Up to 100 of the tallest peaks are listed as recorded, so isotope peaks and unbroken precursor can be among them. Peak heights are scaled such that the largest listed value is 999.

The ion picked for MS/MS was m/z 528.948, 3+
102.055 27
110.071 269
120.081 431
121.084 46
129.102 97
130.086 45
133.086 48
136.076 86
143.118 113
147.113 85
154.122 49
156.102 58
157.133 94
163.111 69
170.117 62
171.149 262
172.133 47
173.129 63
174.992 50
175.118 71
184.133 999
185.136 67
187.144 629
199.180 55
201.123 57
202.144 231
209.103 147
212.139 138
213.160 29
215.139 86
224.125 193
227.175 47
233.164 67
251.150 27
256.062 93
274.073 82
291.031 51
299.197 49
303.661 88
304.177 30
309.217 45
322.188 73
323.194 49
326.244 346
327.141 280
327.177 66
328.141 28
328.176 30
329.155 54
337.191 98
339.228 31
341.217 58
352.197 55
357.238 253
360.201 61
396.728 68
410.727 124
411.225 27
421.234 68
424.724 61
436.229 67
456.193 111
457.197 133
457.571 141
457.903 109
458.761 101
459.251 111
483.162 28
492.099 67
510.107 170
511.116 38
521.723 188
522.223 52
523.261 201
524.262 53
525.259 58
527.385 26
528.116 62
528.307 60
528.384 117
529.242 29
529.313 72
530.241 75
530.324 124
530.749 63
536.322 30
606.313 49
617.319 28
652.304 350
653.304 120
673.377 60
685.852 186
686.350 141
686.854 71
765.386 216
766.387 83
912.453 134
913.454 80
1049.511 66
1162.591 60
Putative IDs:
* TIHALHFLESGGFR - very high
Modifications: none | Molecular formula: C73H109N21O19 | Calculated mass: 1583.8209 Da | Share of listed intensity explained: 38% | Bond coverage: 11 of 13 | Protein: Pyrroline-5-carboxylate reductase 2 (PYCR2, Q96C36) | Protein positions: 238-251 | Measured neutral mass: 1583.822 Da | Residues the ladder does not order: T1-I2
Annotated peaks:
ion	m/z
Imm-E	102.055
Imm-H	110.071
Imm-F	120.081
Imm-F isotope	121.084
y1	175.118
a2	187.144
b2	215.139
y2-H2O	304.177
y2	322.188
b6++	337.191
b3	352.197
b7++	410.727
b7++ isotope	411.225
y4	436.229
y12+++	457.571
y12+++ isotope	457.903
y5	523.261
y5 isotope	524.262
y9++	525.259
b5	536.322
y11++	617.319
y6	652.304
y6 isotope	653.304
b6	673.377
y12++	685.852
y12++ isotope	686.350
y12++ 2nd isotope	686.854
y7	765.386
y7 isotope	766.387
y8	912.453
y8 isotope	913.454
y9	1049.511
y10	1162.591

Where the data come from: Taxonomy: Homo sapiens. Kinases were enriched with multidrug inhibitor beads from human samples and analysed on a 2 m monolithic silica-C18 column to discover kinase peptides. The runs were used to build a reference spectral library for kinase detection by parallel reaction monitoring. Recorded for this sample: extract: multidrug inhibitor bead kinase enrichment; method: 2 m monolithic silica-C18 column, Q Exactive. Dissociation method: HCD.